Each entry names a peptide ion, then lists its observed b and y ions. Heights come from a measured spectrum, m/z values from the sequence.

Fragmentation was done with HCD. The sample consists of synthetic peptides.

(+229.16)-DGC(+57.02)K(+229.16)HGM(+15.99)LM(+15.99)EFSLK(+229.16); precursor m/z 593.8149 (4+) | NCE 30
245.184:2.0 "y2 2+"
288.700:2.0 "y3 2+"
345.197:10.0 "b1"
352.860:5.0 "b5 3+"
362.234:2.0 "y4 2+"
371.867:23.0 "b6 3+"
376.276:74.0 "y1"
420.879:47.0 "b7 3+"
458.574:38.0 "b8 3+"
460.257:9.0 "b4 2+"
489.360:50.0 "y2"
500.273:1.0 "y6 2+"
507.586:47.0 "b9 3+"
528.787:31.0 "b5 2+"
550.600:61.0 "b10 3+"
556.815:2.0 "y7 2+"
557.297:25.0 "b6 2+"
576.392:100.0 "y3"
599.623:20.0 "b11 3+"
628.633:8.0 "b12 3+"
630.815:14.0 "b7 2+"
687.357:10.0 "b8 2+"
723.460:25.0 "y4"
760.875:3.0 "b9 2+"
825.396:4.0 "b10 2+"
852.503:16.0 "y5"
999.538:2.0 "y6"

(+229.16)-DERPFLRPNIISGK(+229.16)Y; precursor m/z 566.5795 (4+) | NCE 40
182.081:8.0 "y1"
315.674:33.0 "b3 2+"
345.197:100.0 "b1"
437.735:5.0 "b5 2+"
452.252:5.0 "b9 3+"
474.240:9.0 "b2"
489.947:3.0 "b10 3+"
494.277:5.0 "b6 2+"
527.642:2.0 "b11 3+"
539.339:8.0 "y2"
545.326:2.0 "y12 3+"
572.327:20.0 "b7 2+"
575.660:2.0 "b13 3+"
596.361:21.0 "y3"
597.359:16.0 "y13 3+"
620.854:2.0 "b8 2+"
640.374:76.0 "y14 3+"
677.875:3.0 "b9 2+"
683.393:65.0 "y4"
695.424:5.0 "y10 2+"
734.417:2.0 "b10 2+"
768.959:4.0 "y11 2+"
790.959:1.0 "b11 2+"
796.477:14.0 "y5"
817.485:34.0 "y12 2+"
862.986:7.0 "b13 2+"
909.561:1.0 "y6"
1120.656:3.0 "y8"

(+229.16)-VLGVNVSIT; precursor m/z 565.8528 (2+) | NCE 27
120.066:4.2 "y1"
233.150:36.1 "y2"
320.182:5.6 "y3"
329.239:2.8 "b1"
442.323:6.9 "b2"
499.344:18.1 "b3"
598.413:59.7 "b4"
712.456:100.0 "b5"
811.524:40.3 "b6"
898.556:88.9 "b7"

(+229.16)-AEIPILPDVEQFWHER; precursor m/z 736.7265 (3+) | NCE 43
175.119:11.0 "y1"
301.207:8.0 "b1"
304.162:5.0 "y2"
430.250:61.0 "b2"
441.220:10.0 "y3"
543.334:100.0 "b3"
627.300:9.0 "y4"
640.387:25.0 "b4"
753.471:32.0 "b5"
774.368:9.0 "y5"
866.555:8.0 "b6"
902.427:9.0 "y6"
1031.469:6.0 "y7"
1130.538:9.0 "y8"
1245.565:4.0 "y9"
1342.617:12.0 "y10"

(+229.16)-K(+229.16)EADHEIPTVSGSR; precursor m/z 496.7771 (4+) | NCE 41
175.119:5.0 "y1"
319.172:2.0 "y3"
347.203:6.0 "b5 3+"
352.190:3.0 "y7 2+"
358.739:3.0 "b2 2+"
390.217:4.0 "b6 3+"
394.258:2.0 "b3 2+"
406.204:9.0 "y4"
451.771:100.0 "b4 2+"
505.273:11.0 "y5"
520.300:28.0 "b5 2+"
584.822:17.0 "b6 2+"
606.321:14.0 "y6"
641.364:1.0 "b7 2+"
703.373:25.0 "y7"
902.535:4.0 "b4"

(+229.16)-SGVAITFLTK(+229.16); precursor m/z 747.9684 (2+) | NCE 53
317.202:43.0 "b1"
374.224:96.0 "b2"
376.276:24.0 "y1"
473.292:100.0 "b3"
477.323:16.0 "y2"
544.329:76.0 "b4"
590.407:5.0 "y3"
657.413:18.0 "b5"
737.476:2.0 "y4"
758.461:7.0 "b6"
838.524:2.0 "y5"

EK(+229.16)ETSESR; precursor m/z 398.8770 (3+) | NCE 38
175.119:30.0 "y1"
262.151:100.0 "y2"
391.194:41.0 "y3"
478.226:73.0 "y4"
487.308:58.0 "b2"
579.273:40.0 "y5"
616.350:18.0 "b3"
708.316:25.0 "y6"